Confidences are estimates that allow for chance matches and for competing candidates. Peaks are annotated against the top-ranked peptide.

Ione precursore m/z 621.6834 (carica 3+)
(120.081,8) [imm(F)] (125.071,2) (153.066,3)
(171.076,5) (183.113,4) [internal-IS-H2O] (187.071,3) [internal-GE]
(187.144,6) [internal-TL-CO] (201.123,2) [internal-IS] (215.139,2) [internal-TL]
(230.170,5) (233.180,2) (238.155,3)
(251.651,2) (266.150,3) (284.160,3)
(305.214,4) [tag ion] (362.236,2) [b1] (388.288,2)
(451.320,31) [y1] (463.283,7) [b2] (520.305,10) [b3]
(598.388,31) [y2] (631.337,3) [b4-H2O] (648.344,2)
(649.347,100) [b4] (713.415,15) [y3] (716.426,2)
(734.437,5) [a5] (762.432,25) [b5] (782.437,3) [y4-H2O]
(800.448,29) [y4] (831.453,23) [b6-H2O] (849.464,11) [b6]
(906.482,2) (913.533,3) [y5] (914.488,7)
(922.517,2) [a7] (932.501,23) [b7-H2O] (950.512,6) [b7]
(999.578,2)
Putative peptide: [TMTpro]-GTGEISTLSDFK[TMTpro] (prob. 99%)
Modifications: a TMTpro tag on the N-terminus and a TMTpro tag on K12
Chemical formula: C70[13C]14H137N15[15N]4O27
Monoisotopic mass: 1862.0282 Da
Cleavages seen: 11 of 11
Protein: Neural cell adhesion molecule 1 (NCAM1, A0A9F5MQT0)
Location: 579-590

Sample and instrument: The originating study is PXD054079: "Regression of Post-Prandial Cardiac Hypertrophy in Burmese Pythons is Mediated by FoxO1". The sample is from Python bivittatus. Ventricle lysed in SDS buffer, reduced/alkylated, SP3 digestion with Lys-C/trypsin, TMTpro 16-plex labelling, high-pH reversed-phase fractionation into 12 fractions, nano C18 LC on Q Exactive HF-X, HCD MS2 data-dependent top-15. Recorded for this sample: material: heart ventricle tissue; mixed: pooled feeding timepoints (TMT multiplex). enzyme=trypsin. Data acquired on Q Exactive HF-X. Multiply charged fragments may be listed at their singly charged m/z, since the data were charge-deconvoluted.